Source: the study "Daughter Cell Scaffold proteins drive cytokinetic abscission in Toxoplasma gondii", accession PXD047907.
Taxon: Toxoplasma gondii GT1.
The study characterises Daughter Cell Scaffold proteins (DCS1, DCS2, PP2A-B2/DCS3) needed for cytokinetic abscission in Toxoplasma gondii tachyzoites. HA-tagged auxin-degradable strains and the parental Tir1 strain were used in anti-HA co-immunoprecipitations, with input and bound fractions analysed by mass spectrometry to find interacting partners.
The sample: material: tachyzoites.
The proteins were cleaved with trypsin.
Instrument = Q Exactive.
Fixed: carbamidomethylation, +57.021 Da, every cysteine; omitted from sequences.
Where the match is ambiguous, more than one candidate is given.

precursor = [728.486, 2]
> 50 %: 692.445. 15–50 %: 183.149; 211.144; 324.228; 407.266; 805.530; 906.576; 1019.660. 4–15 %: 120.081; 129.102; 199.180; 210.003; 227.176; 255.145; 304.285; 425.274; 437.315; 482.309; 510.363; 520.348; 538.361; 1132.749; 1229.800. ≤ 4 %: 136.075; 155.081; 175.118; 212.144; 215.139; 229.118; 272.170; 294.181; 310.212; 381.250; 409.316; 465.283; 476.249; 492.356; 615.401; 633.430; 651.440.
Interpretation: LLPLLTLPIPLPR
Match probability: 0.99
PTMs: none; Formula: C72H126N16O15; Monoisotopic mass: 1454.9589 Da; Organism: Toxoplasma gondii; Precursor neutral mass: 1454.957 Da; Order not shown by the fragments: P8-I9, P10-L11
Annotation: y1 175.118 | y2 272.170 | y4 482.309 | y6 692.445 | y7 805.530 | y8 906.576 | y9 1019.660 | y10 1132.749 | y11 1229.800 | y11^2+ 615.401 | b2 227.176 | b3 324.228 | b4 437.315 | b6 651.440 | y2-NH3 255.145 | y4-NH3 465.283 | b6-H2O 633.430 | a2 199.180 | a4 409.316 | internal-LP-CO 183.149 | internal-LP 211.144 | internal-LT 215.139 | internal-PLLT 425.274 | internal-PLLTL 538.361